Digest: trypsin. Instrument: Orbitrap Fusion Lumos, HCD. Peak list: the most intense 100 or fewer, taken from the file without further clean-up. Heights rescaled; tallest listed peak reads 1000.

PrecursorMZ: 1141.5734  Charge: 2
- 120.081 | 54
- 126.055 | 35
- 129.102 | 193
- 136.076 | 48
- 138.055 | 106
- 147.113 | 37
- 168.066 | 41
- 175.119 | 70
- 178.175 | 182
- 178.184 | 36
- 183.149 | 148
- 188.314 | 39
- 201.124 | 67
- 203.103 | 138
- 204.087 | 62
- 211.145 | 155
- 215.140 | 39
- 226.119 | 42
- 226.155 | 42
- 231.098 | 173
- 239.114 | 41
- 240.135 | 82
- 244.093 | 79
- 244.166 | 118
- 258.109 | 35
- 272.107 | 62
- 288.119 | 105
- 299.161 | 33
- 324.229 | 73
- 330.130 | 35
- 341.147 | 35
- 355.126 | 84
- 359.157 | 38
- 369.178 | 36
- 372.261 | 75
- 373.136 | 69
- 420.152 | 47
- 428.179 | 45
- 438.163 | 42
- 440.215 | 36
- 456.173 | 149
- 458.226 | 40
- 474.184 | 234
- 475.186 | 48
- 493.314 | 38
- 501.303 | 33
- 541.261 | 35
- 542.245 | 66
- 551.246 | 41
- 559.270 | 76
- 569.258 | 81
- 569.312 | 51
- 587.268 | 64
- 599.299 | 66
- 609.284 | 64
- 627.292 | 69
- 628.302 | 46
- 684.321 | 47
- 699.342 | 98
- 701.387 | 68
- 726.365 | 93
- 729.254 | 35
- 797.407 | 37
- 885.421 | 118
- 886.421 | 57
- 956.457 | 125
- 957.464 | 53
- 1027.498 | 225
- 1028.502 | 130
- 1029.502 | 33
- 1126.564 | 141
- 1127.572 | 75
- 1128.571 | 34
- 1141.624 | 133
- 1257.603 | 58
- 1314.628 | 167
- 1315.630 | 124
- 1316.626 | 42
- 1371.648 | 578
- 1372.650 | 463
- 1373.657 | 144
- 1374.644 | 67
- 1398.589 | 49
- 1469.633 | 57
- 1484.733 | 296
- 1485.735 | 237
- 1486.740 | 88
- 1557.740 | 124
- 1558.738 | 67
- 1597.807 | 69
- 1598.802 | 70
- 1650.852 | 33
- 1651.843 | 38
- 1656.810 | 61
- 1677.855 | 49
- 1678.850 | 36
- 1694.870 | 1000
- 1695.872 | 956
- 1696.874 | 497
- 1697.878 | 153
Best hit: GTMVTHVGDENGQAAIAEEKPK (high, 90%)
Modifications: none | Precursor mass error: +13.7 ppm | Intensity explained: 8% | Bond coverage: 7 of 21 | Neutral mass: 2281.132 Da | Termini: one end was not made by the enzyme | Residues whose order the peaks leave open: G1-H6, G8-I16, A17-E18
Fragment annotation: 129.102 y1-H2O; 147.113 y1; 226.155 y2-H2O; 244.166 y2; 272.107 b3-H2O; 372.261 y3; 501.303 y4; 599.299 a6; 609.284 b6-H2O; 627.292 b6; 701.387 y6; 726.365 b7